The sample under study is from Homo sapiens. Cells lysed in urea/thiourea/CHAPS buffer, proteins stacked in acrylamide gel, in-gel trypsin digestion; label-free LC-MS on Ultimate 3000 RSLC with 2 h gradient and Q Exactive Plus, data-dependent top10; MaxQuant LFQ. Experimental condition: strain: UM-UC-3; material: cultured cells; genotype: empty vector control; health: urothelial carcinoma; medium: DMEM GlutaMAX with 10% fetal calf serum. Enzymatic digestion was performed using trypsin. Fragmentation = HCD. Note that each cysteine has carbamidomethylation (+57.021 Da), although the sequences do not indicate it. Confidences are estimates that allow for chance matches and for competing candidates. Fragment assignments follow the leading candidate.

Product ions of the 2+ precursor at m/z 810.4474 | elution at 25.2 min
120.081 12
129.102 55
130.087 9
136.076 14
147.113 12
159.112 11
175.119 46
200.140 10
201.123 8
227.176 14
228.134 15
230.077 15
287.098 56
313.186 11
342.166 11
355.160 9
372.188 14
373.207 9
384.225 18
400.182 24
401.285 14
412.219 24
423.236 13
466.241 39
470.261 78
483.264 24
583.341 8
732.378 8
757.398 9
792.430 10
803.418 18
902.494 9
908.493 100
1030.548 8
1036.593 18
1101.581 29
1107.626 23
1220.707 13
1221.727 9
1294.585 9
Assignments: 175.119 -> y1 | 230.077 -> b2 | 287.098 -> b3 | 372.188 -> a4 | 400.182 -> b4 | 401.285 -> y3 | 792.430 -> b8-NH3 | 908.493 -> y8 | 1036.593 -> y9 | 1107.626 -> y10 | 1220.707 -> y11
Sequence: DNGLLAKPTHGDIIR (high)
Monoisotopic mass: 1618.8791 Da
Bond coverage: 8 of 14
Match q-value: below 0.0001
From protein: Ornithine aminotransferase, mitochondrial (OAT, P04181)
Residues: 399-413
Species: Homo sapiens